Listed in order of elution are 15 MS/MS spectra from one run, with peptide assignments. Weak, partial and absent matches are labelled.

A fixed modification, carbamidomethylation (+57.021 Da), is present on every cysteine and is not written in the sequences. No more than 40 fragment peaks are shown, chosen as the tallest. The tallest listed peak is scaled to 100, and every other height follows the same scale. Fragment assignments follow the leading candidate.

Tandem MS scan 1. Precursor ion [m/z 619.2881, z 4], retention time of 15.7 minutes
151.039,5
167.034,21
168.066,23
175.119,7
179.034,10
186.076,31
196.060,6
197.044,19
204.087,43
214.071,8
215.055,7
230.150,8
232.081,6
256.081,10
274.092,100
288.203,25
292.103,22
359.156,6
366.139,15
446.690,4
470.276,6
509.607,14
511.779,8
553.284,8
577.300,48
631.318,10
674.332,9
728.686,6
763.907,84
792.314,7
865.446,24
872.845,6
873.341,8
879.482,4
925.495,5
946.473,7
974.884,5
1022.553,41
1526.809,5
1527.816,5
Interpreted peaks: no ion series assigned
Best hit: no peptide assigned
Measured neutral mass: 2473.123 Da

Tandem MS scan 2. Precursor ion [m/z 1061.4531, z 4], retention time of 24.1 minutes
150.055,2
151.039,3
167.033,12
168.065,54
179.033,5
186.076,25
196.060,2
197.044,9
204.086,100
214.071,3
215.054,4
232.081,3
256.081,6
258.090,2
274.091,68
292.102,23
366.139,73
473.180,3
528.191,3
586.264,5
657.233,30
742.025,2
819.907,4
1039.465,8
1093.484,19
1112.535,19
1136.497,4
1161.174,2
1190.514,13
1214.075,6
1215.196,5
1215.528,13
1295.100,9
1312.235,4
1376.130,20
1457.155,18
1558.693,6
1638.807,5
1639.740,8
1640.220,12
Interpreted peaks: no ion series assigned
Best hit: no peptide assigned
Measured neutral mass: 4241.783 Da

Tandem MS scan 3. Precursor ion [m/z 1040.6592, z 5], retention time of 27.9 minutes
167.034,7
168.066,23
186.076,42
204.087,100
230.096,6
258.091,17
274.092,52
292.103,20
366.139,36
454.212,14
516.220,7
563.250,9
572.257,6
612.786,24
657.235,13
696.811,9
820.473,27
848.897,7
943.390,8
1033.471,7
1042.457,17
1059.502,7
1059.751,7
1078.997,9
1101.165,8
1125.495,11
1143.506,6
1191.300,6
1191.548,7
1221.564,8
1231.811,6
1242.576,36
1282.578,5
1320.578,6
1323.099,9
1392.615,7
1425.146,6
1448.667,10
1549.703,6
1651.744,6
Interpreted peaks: no ion series assigned
Best hit: unknown
Measured neutral mass: 5198.260 Da

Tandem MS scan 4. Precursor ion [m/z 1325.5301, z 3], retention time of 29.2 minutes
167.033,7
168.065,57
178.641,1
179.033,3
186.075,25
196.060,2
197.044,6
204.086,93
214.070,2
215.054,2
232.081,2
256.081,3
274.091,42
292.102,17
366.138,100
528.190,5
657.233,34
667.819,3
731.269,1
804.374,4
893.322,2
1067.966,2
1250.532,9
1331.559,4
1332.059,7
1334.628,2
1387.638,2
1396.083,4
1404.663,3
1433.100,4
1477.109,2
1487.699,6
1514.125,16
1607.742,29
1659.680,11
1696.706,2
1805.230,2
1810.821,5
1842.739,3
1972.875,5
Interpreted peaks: no ion series assigned
Best hit: no confident match
Measured neutral mass: 3973.568 Da

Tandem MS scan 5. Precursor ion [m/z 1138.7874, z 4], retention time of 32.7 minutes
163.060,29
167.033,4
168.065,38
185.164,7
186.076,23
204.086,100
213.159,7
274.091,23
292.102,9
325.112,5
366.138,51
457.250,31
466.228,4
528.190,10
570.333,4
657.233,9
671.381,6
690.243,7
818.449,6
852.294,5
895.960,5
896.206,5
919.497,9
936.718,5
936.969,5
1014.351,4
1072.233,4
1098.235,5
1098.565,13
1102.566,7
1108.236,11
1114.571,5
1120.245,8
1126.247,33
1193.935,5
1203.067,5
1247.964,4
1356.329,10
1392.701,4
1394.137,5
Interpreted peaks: {"y4": 457.250, "y5 +I": 570.333, "y6 +T": 671.381, "y7 +F": 818.449, "y8 +T": 919.497, "b2 +LV": 213.159, "a2": 185.164, "HexNAc-2H2O oxonium": 168.065, "HexNAc-H2O oxonium": 186.076, "HexNAc oxonium": 204.086, "HexHexNAc oxonium": 366.138, "Hex2HexNAc oxonium": 528.190, "Y1^3": 1072.233, "Y3^3": 1193.935, "Y4^3": 1247.964}
Best hit: LVLSSEKTVLTPATNHMGNVTFTIPANR carrying about 1541 Da of N-glycan of unsettled composition (0.90)
Measured neutral mass: 4551.120 Da

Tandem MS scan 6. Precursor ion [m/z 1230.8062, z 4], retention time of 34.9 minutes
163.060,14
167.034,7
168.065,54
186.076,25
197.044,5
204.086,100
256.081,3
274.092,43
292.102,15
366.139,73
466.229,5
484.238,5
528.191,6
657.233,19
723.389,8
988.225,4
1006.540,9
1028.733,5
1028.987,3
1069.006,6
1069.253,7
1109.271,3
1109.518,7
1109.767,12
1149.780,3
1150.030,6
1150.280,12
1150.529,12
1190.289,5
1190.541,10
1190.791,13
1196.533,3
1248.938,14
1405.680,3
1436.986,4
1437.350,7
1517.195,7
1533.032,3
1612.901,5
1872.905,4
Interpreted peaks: no ion series assigned
Best hit: no confident match
Measured neutral mass: 4919.196 Da

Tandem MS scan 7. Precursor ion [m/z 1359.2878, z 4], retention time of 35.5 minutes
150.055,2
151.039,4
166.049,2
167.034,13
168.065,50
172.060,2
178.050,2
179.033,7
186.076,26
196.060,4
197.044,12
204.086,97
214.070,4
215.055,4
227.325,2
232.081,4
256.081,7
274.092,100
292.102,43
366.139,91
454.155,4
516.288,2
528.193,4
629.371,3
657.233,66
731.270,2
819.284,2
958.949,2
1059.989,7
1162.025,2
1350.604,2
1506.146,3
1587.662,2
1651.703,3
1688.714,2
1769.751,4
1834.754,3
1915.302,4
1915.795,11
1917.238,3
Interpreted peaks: no ion series assigned
Best hit: none found
Measured neutral mass: 5433.122 Da

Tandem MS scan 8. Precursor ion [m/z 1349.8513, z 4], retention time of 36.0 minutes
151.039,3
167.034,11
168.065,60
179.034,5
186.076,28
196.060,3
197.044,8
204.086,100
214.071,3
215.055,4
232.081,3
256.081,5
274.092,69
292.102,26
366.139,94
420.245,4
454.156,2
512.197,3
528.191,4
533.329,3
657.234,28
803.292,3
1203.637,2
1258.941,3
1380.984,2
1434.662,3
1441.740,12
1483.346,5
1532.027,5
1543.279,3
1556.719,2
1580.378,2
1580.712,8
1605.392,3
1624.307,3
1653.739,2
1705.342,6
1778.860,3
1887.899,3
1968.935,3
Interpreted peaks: no ion series assigned
Best hit: unassigned
Measured neutral mass: 5395.376 Da

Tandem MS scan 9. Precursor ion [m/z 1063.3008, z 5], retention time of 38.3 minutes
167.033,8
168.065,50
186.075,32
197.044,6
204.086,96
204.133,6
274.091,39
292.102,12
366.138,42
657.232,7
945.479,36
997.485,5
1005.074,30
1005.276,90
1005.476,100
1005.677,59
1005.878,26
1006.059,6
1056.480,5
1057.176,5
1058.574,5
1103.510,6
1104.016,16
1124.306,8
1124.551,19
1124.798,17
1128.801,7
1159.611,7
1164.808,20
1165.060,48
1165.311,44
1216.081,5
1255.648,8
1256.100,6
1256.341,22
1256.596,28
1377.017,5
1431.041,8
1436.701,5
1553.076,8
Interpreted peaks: no ion series assigned
Best hit: no reliable match
Measured neutral mass: 5311.468 Da

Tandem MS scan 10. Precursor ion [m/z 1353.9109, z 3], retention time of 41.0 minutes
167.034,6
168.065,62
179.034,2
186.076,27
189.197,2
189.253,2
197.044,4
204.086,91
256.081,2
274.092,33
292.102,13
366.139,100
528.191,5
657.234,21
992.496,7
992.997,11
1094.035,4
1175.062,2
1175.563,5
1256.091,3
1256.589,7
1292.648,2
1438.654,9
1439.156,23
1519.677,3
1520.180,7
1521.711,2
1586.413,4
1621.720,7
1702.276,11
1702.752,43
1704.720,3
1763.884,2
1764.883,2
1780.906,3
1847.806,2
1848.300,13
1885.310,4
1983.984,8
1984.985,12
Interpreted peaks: no ion series assigned
Best hit: not identified
Measured neutral mass: 4058.711 Da

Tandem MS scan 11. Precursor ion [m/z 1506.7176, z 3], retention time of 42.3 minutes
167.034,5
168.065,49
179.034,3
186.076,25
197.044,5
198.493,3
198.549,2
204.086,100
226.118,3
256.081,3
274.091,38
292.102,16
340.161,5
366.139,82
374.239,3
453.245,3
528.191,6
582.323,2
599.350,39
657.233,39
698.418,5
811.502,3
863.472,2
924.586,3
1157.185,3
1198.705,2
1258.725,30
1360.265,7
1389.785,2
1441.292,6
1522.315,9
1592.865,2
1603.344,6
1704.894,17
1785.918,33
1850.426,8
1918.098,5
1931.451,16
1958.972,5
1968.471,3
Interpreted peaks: {"y3 +NLK": 374.239, "y5 +PQ": 599.350, "y6 +V": 698.418, "y7 +L": 811.502, "y8 +I": 924.586, "b8": 863.472, "b13": 1389.785, "y5-NH3": 582.323, "HexNAc-2H2O oxonium": 168.065, "HexNAc-H2O oxonium": 186.076, "HexNAc oxonium": 204.086, "NeuAc-H2O oxonium": 274.091, "NeuAc oxonium": 292.102, "HexHexNAc oxonium": 366.139, "Hex2HexNAc oxonium": 528.191, "HexHexNAcNeuAc oxonium": 657.233, "Y0^2": 1157.185, "Y1^2": 1258.725, "Y2^2": 1360.265, "Y3^2": 1441.292, "Y4^2": 1522.315, "Y5^2": 1603.344, "int PQ": 226.118, "int PQN": 340.161, "int PQNL": 453.245}
Best hit: VGQLQLSHN(HexNAc4Hex5NeuAc2)LSLVILVPQNLK (0.90)
Formula: C189H317N35O90 | Error: +0.1 ppm | Bonds covered: 6 of 20 | Measured neutral mass: 4517.131 Da

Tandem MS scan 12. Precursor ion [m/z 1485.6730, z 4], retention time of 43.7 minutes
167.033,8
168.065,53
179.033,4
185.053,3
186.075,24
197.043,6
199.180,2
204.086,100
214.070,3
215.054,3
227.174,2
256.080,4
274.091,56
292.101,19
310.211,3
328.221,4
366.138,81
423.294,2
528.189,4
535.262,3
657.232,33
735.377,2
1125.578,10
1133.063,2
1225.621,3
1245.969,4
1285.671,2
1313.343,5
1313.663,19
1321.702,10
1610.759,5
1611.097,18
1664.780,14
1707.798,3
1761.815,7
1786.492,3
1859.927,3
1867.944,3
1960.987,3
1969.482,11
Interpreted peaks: {"y4": 535.262, "y6 +TV": 735.377, "y10": 1125.578, "y12 +PV": 1321.702, "y22^2": 1225.621, "b2 +II": 227.174, "b3 +T": 328.221, "b11": 1285.671, "b3-H2O": 310.211, "b4-H2O": 423.294, "a2": 199.180, "HexNAc-2H2O oxonium": 168.065, "HexNAc-H2O oxonium": 186.075, "HexNAc oxonium": 204.086, "NeuAc-H2O oxonium": 274.091, "NeuAc oxonium": 292.101, "HexHexNAc oxonium": 366.138, "Hex2HexNAc oxonium": 528.189, "HexHexNAcNeuAc oxonium": 657.232, "Y1^3": 1313.343, "Y0^2": 1867.944, "Y1^2": 1969.482}
Best hit: IITILEEEMN(HexNAc4Hex5NeuAc2)VSVCGLYTYGKPVPGHVTVSICR (0.90)
Formula: C249H404N48O111S3 | Error: +0.4 ppm | Bonds covered: 7 of 32 | Measured neutral mass: 5938.663 Da

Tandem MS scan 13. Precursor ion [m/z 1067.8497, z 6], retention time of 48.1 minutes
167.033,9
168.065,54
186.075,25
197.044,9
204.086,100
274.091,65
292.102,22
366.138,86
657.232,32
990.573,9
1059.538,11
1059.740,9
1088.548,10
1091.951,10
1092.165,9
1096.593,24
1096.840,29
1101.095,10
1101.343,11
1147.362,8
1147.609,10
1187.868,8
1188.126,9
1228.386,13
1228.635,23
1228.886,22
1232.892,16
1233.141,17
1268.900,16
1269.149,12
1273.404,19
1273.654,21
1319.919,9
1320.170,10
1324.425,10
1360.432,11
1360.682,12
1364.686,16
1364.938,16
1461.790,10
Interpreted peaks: no ion series assigned
Best hit: no reliable match
Measured neutral mass: 6401.055 Da

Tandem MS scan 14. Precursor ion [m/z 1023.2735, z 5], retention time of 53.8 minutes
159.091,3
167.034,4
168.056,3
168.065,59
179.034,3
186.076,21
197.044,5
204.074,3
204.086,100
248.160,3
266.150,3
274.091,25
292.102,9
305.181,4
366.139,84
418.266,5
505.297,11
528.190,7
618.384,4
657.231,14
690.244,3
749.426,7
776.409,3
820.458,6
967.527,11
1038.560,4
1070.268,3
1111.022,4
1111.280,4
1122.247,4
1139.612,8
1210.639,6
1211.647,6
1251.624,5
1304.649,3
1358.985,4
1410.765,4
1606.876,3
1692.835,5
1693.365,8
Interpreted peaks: no ion series assigned
Best hit: none found
Measured neutral mass: 5111.331 Da

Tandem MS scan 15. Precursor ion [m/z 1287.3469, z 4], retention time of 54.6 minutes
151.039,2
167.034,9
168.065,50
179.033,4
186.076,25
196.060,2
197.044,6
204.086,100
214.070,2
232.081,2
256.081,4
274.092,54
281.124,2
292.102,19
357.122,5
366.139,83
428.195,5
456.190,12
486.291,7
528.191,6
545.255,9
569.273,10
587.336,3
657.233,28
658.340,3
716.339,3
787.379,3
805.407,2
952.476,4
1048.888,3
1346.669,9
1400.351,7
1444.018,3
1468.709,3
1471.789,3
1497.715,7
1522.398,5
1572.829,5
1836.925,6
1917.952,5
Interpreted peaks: no ion series assigned
Best hit: no reliable match
Measured neutral mass: 5145.358 Da

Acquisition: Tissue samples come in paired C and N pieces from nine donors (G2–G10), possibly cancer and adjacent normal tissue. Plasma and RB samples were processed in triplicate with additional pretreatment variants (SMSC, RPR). Proteins digested either in solution (ISD) or by protein aggregation capture (PAC); optional plasma pretreatments coded SMSC and RPR; LC-MS/MS proteomics. Sample details: material: plasma. Cleavage enzyme: trypsin. Fragmentation: HCD.